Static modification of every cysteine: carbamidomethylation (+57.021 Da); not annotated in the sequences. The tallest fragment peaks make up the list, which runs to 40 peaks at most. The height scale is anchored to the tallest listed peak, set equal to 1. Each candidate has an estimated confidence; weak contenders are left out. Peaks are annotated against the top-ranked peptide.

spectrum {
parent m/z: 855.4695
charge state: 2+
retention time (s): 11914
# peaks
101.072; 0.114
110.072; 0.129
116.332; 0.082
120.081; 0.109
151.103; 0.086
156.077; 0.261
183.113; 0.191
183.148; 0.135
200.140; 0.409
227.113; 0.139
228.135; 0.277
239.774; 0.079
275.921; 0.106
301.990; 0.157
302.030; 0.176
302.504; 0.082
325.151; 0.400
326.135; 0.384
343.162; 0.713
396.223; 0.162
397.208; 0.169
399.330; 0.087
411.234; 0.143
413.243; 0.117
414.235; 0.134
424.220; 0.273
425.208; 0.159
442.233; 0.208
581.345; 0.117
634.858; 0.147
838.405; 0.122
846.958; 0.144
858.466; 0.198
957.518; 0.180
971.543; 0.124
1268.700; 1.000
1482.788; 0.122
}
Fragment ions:
156.077,y1+ +H
227.113,y2+ +A
411.234,y4+ +LA
581.345,y6+ +GI
957.518,y10+
1268.700,y13+ +PTL
634.858,y13++
1482.788,y15+ +DV
228.135,b2+ +QV
343.162,b3+ +D
442.233,b4+ +V
325.151,b3-H2O+
326.135,b3-NH3+
424.220,b4-H2O+
425.208,b4-NH3+
101.072,a1+
200.140,a2+
414.235,a4+
846.958,precursor-NH3++
413.243,int PTLT
110.072,immonium H
120.081,immonium F
Rank 1: QVDVPTLTGAFGILAAH
Conf.: very high
Could also be: none close
Elemental formula: C78H124N20O23
Precursor error: +5.6 ppm
Explained intensity: 74%
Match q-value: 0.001
Precursor neutral mass: 1708.924 Da
Peptide ends: one end was not made by the enzyme
Order taken from the database: Q1-V2, P5-L7, T8-F11, G12-I13, L14-A15

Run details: Sample source (organism): Homo sapiens. Protein cleavage by trypsin. Fragmentation: HCD.